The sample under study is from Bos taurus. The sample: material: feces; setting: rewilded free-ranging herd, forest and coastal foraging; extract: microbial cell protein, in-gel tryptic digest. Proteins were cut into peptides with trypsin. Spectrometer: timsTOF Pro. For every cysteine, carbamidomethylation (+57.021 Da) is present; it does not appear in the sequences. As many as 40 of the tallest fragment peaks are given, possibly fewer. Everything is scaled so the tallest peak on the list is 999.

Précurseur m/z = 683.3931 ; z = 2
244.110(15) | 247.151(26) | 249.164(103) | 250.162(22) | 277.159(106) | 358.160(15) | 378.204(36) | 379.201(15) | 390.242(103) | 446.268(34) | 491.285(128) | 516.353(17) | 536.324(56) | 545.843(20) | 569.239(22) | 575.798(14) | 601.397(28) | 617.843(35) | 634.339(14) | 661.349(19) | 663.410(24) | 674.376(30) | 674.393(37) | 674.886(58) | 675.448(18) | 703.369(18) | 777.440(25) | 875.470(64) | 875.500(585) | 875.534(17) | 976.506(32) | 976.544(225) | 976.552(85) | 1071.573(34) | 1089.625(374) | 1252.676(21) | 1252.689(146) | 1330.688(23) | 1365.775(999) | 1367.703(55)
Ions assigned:
249.164: a2
277.159: b2
378.204: internal YLT
390.242: b3
491.285: b4
516.353: y5
617.843: y11-18(2+)
663.410: y6
674.393: prec-18(2+)
674.886: prec-17(2+)
703.369: b6
875.500: y8
976.544: y9
1089.625: y10
1252.689: y11
1365.775: prec
Top hit: IYLTPDFLAGKK (99%)
Modifications: none
Molecular formula: C66H104N14O17
Monoisotopic mass: 1364.7704 Da
Mass error: +0.9 ppm
Intensity explained: 81%
Backbone bonds with an ion: 6 of 11
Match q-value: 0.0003
Order taken from the database: P5-D6, L8-K12